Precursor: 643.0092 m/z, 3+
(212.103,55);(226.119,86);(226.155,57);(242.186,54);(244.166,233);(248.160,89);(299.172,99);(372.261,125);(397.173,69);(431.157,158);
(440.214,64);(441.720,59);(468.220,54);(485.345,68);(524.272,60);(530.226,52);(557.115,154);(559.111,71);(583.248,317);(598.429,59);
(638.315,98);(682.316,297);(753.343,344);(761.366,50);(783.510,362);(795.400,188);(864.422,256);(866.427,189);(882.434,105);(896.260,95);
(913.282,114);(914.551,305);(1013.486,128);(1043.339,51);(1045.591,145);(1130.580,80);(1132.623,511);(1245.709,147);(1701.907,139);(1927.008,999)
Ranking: {"PQGGQDVISMMGQLLKPK": "confident, 99%"}
Modifications: none; Molecular formula: C83H143N23O25S2; Theoretical neutral mass: 1926.0067 Da; Precursor error: -0.5 ppm; Bonds covered: 12 of 17
Peaks accounted for: 226.119 is b2; 226.155 is y2-H2O; 242.186 is internal-LK; 244.166 is y2; 299.172 is internal-GQL; 372.261 is y3; 468.220 is b5; 485.345 is y4; 583.248 is b6; 598.429 is y5; 682.316 is b7; 783.510 is y7; 795.400 is b8; 864.422 is b9-H2O; 882.434 is b9; 914.551 is y8; 1045.591 is y9; 1132.623 is y10; 1245.709 is y11; 1701.907 is y16; 1927.008 is parent

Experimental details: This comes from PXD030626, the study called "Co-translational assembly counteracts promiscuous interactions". Sample organism: Saccharomyces cerevisiae. Cleavage enzyme: trypsin. Which instrument? Orbitrap Fusion Lumos. Processing: isotope clusters collapsed and converted to charge 1; other peaks left as measured.